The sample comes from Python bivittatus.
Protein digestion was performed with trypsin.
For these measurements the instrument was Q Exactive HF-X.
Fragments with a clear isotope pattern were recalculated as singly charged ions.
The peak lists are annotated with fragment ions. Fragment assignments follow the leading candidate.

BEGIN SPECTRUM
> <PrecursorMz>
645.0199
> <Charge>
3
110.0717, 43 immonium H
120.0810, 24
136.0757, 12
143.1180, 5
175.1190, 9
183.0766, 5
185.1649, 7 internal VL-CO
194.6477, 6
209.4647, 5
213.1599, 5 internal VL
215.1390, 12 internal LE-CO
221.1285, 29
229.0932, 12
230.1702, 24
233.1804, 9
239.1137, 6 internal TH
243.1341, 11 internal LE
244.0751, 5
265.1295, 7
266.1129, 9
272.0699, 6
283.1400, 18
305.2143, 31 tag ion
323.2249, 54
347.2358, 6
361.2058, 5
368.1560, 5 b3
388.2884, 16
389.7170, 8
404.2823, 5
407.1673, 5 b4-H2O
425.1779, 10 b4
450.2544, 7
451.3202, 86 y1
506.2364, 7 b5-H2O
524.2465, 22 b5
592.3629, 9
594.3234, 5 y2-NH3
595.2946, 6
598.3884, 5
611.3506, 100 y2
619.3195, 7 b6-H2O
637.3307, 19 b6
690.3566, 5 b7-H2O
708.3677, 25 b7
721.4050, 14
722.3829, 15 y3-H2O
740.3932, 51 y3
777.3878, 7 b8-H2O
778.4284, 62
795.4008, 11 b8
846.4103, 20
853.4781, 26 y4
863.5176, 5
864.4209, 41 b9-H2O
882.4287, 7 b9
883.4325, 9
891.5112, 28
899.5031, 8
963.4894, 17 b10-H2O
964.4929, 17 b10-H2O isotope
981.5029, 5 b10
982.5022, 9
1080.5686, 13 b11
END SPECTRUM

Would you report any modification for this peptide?
Yes: carbamidomethylation on C14 and a TMTpro tag on K15.

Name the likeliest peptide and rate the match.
{"ETHGVLASSVVLEC[+57.0215]K[+304.2071]": "99%"}

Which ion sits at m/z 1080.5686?
The peak at m/z 1080.5686 is b11: the first 11 residues (ETHGVLASSVV), charge 1+.

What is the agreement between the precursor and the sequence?
From the calculated m/z, 645.0176, an error of +3.5 ppm follows.

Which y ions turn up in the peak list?
y1, y2, y3 and y4.